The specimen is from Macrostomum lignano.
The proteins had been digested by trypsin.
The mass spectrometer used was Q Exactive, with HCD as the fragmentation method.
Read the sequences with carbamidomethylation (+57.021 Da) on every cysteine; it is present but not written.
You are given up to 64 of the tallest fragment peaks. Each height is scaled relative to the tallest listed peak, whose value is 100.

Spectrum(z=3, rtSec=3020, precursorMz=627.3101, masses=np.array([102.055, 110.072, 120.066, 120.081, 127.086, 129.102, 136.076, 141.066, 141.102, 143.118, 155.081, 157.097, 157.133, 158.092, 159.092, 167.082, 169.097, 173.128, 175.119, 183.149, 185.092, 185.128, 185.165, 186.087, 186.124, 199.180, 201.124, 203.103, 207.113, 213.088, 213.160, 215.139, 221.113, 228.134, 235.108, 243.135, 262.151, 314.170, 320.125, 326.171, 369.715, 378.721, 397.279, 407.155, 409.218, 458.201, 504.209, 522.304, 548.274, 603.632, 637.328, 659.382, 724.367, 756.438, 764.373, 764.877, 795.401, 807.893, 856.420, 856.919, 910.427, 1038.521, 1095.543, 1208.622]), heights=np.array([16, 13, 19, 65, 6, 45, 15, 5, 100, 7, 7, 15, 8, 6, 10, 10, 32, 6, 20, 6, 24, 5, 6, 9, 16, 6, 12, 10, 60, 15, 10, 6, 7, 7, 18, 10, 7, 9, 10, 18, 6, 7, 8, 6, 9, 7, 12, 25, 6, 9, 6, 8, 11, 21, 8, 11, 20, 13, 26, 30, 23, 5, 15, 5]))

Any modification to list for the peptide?
No, none.

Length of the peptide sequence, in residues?
Number of residues: 18.

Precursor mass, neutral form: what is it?
Neutral mass: 1878.908 Da; formula: (m/z − 1.00728) × 3.

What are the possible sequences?
APPSFGDLGKDASDLFSR (99%)

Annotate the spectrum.
175.119 -> y1 | 262.151 -> y2 | 409.218 -> y3 | 522.304 -> y4 | 637.328 -> y5 | 724.367 -> y6 | 795.401 -> y7 | 910.427 -> y8 | 1038.521 -> y9 | 1095.543 -> y10 | 548.274 -> y10^2+ | 1208.622 -> y11 | 764.373 -> y14^2+ | 807.893 -> y15^2+ | 856.420 -> y16^2+ | 603.632 -> y17^3+ | 169.097 -> b2 | 158.092 -> y1-NH3 | 141.102 -> a2 | 157.097 -> PS-CO internal | 167.082 -> PS-H2O internal | 185.092 -> PS internal | 186.124 -> GK internal | 207.113 -> SF-CO internal | 235.108 -> SF internal | 320.125 -> FGD internal | 407.155 -> SFGD internal | 504.209 -> PSFGD internal | 120.081 -> imm. F | 764.877 -> y14^2+ isotope | 856.919 -> y16^2+ isotope